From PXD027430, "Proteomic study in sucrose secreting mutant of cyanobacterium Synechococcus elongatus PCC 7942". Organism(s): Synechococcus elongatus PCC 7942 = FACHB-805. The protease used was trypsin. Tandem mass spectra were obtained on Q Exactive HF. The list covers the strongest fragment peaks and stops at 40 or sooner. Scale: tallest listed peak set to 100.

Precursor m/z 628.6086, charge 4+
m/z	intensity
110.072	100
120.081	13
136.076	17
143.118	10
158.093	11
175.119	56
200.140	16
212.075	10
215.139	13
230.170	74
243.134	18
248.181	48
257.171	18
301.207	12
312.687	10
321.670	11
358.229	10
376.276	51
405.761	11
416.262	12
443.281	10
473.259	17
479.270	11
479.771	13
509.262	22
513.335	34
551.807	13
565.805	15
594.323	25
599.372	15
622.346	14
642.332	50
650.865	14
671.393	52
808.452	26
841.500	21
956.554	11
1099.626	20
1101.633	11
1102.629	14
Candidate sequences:
- [TMT6plex]-QVVDHHLELVGLTEAQHK[TMT6plex]: 0.90
Modified residues: a TMT 6/10/11-plex tag on the N-terminus and a TMT 6/10/11-plex tag on K18
Chemical formula: C106[13C]8H185N29[15N]2O32
Theoretical neutral mass: 2510.4011 Da
Precursor mass error: +1.7 ppm
Bond coverage: 8 of 17
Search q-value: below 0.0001
Protein match: Nitrate import ATP-binding protein NrtD (nrtD, P38046)
Residues: 128-145
Species: Synechococcus elongatus
Matched peaks:
110.072	100	immonium H
120.081	13	?
136.076	17	?
143.118	10	?
158.093	11	?
175.119	56	?
200.140	16	?
212.075	10	?
215.139	13	?
230.170	74	intact tag
243.134	18	?
248.181	48	?
257.171	18	y2^2+
301.207	12	?
312.687	10	y3-17^2+
321.670	11	?
358.229	10	b1
376.276	51	y1
405.761	11	?
416.262	12	?
443.281	10	?
473.259	17	b6^2+
479.270	11	?
479.771	13	?
509.262	22	?
513.335	34	y2
551.807	13	?
565.805	15	?
594.323	25	b8^2+
599.372	15	?
622.346	14	?
642.332	50	?
650.865	14	b9^2+
671.393	52	b4
808.452	26	b5
841.500	21	?
956.554	11	?
1099.626	20	?
1101.633	11	?
1102.629	14	?
Further peaks fit a co-eluting peptide: [TMT6plex]-AAAGVLEIQR (2+, m/z 628.88): y1 175.119, y3 416.262, b3 443.281, b5 599.372, b7 841.500, y9 956.554